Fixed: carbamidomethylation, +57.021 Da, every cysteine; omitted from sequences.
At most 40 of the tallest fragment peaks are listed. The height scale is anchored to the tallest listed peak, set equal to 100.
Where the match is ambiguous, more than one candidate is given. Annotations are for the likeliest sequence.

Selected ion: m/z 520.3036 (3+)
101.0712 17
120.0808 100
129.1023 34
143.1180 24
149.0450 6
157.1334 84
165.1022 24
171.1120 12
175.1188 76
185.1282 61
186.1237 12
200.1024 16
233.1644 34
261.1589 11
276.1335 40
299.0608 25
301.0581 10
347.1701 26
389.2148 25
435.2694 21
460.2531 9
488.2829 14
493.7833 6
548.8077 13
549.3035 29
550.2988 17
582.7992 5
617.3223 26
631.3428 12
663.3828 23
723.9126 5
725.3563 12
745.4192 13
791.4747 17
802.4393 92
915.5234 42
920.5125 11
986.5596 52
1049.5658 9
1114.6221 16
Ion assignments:
m/z 175.1188: y1
m/z 389.2148: y3
m/z 488.2829: y4
m/z 617.3223: y5
m/z 745.4192: y6
m/z 802.4393: y7
m/z 915.5234: y8
m/z 986.5596: y9
m/z 493.7833: y9(2+)
m/z 1114.6221: y10
m/z 631.3428: y11(2+)
m/z 185.1282: b2
m/z 548.8077: y10-H2O(2+)
m/z 549.3035: y10-NH3(2+)
m/z 157.1334: a2
m/z 143.1180: int. IG-CO
m/z 171.1120: int. IG
m/z 186.1237: int. GK
m/z 200.1024: int. QA
m/z 233.1644: int. LF-CO
m/z 261.1589: int. LF
m/z 276.1335: int. FQ
m/z 347.1701: int. FQA
m/z 460.2531: int. ALFQ
m/z 101.0712: immonium Q
m/z 120.0808: immonium F
Putative IDs: {"LALFQAIGKEVVDR": "99%"}
Elemental formula: C71H119N19O20; Calculated mass: 1557.8879 Da; From protein: Epiplakin (EPPK1, P58107); Location: 131-144; Measured neutral mass: 1557.889 Da

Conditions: This one is from Homo sapiens. Cleaved with trypsin. Peptides were fragmented with HCD.